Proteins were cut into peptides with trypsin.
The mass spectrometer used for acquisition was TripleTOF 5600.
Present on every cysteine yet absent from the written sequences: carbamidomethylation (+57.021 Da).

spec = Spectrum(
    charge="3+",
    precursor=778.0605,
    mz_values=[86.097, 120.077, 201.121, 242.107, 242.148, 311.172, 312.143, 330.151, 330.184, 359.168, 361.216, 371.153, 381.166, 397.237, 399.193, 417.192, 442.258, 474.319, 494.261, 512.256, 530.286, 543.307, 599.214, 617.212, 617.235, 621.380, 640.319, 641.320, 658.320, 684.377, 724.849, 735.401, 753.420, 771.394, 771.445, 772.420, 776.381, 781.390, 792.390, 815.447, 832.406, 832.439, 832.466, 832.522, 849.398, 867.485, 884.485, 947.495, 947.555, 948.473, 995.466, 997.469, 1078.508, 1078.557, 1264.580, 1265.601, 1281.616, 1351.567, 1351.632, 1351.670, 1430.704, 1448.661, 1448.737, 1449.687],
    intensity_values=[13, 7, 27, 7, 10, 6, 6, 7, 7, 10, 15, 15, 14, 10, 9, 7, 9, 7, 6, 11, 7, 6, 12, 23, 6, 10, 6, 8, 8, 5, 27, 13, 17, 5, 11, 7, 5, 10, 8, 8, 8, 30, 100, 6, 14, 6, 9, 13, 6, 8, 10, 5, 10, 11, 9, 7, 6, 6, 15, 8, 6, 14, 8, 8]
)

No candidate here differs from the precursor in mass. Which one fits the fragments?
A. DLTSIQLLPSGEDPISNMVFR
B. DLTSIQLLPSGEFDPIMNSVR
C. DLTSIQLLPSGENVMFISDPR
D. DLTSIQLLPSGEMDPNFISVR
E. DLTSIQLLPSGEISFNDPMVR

Option D, DLTSIQLLPSGEMDPNFISVR. Matched b and y fragment ions: 7 for A, 8 for B, 7 for C, 12 for D and 7 for E.

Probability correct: 0.99
Ions assigned: 86.097: imm. L/I; 201.121: a2; 242.148: internal-IQ; 359.168: internal-PNF; 361.216: y3; 371.153: internal-PSGE; 399.193: b4-H2O; 417.192: b4; 530.286: b5; 621.380: y5; 640.319: b6-H2O; 641.320: b6-NH3; 724.849: y13++; 735.401: y6; 753.420: b7-H2O; 781.390: y14++; 815.447: y7-NH3; 832.466: y7; 867.485: b8-NH3; 947.495: y8; 1264.580: y11; 1351.632: y12; 1448.661: y13